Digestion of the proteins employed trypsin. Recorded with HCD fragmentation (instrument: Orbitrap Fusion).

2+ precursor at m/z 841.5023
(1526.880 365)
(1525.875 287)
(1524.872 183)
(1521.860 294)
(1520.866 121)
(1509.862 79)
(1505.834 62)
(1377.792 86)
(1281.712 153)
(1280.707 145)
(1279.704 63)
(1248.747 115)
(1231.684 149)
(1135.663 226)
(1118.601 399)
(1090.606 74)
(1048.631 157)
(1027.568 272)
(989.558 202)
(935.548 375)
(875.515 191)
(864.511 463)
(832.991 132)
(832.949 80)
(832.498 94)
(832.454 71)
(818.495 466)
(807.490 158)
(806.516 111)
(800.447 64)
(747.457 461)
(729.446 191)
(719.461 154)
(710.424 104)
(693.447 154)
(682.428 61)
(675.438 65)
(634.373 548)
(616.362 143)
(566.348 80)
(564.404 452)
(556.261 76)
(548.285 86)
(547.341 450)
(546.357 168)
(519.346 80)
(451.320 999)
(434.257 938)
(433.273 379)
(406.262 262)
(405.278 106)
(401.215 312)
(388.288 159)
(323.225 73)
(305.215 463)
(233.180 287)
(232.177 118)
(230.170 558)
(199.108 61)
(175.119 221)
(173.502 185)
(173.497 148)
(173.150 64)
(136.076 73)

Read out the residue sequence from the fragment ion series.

The precursor, m/z 841.5023 with charge state 2+, has neutral mass 1680.990 Da.

The y ladder begins at 19.018 (water plus a proton) and is read from the C-terminus:
y1 451.320: +432.302 = K(+304.21)
y2 564.404: +113.084 = L/I
y3 693.447: +129.043 = E
y4 807.490: +114.043 = N
y5 864.511: +57.021 = G
y6 935.548: +71.037 = A
y7 1048.631: +113.083 = L/I
y8 1135.663: +87.032 = S
y9 1248.747: +113.084 = L/I
Step from the final y ion to the whole peptide (MH+): 433.25 = E with the terminal +304.21

b series, read from the N-terminus, starting from a proton (1.007):
b1 434.257: +433.250 = E with the terminal +304.21
b2 547.341: +113.084 = L/I
b3 634.373: +87.032 = S
b4 747.457: +113.084 = L/I
b5 818.495: +71.038 = A
b6 875.515: +57.020 = G
b7 989.558: +114.043 = N
b8 1118.601: +129.043 = E
b9 1231.684: +113.083 = L/I
Taking water and the last b ion from MH+ leaves 432.30 = K(+304.21)

The assignment is [TMTpro]-ELSLAGNELK[TMTpro], and calculation gives its mass as 1680.991 Da. The ladders do not distinguish L from I.

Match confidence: confident, 99%
Identified fragments:
mz,ion
305.215,intact tag
406.262,a1
434.257,b1
451.320,y1
519.346,a2
547.341,b2
564.404,y2
616.362,b3-H2O
634.373,b3
675.438,y3-H2O
693.447,y3
719.461,a4
729.446,b4-H2O
747.457,b4
807.490,y4
818.495,b5
832.498,precursor-H2O++
832.991,precursor-NH3++
864.511,y5
875.515,b6
935.548,y6
989.558,b7
1048.631,y7
1090.606,a8
1118.601,b8
1135.663,y8
1231.684,b9
1248.747,y9